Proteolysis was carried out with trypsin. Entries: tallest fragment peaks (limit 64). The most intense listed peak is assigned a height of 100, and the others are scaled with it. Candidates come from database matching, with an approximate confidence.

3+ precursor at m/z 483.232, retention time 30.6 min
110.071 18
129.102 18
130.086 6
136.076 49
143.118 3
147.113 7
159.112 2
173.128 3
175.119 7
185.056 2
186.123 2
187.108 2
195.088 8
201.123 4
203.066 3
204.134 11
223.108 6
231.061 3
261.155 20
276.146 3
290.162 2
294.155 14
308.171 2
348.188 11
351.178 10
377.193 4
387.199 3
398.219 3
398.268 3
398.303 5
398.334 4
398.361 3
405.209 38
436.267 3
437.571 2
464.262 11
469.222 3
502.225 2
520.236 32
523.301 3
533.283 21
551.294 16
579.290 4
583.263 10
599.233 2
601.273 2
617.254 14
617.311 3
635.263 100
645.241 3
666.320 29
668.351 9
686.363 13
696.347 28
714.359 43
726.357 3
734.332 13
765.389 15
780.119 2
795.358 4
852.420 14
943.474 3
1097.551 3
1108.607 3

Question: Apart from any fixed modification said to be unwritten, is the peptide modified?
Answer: Negative.

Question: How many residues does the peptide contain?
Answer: The peptide is 15 residues long.

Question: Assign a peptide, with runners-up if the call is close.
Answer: GVHGLSYVDDGSGGK - 99%

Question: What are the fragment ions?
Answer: 147.11 y1, 204.13 y2, 261.16 y3, 348.19 y4, 405.21 y5, 520.24 y6, 635.26 y7, 734.33 y8, 294.16 b3, 351.18 b4, 464.26 b5, 551.29 b6, 714.36 b7, 130.09 y1-NH3, 186.12 y2-H2O, 187.11 y2-NH3, 387.20 y5-H2O, 502.23 y6-H2O, 617.25 y7-H2O, 533.28 b6-H2O, 696.35 b7-H2O, 129.10 a2, 436.27 a5, 523.30 a6, 686.36 a7, 173.13 int LS-CO, 195.09 int HG, 201.12 int LS, 203.07 int DD-CO, 231.06 int DD, 308.17 int HGL, 110.07 imm H, 136.08 imm Y

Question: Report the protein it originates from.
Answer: Major egg antigen (P12812), residues 253 to 267 (other genes whose proteins hold it: 6).

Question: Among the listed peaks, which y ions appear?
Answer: y1, y2, y3, y4, y5, y6, y7 and y8.

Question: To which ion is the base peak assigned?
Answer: The peak at m/z 635.263 comes from y7, that is, the last 7 residues (DDGSGGK), charge 1+.

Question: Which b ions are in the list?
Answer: b3, b4, b5, b6 and b7.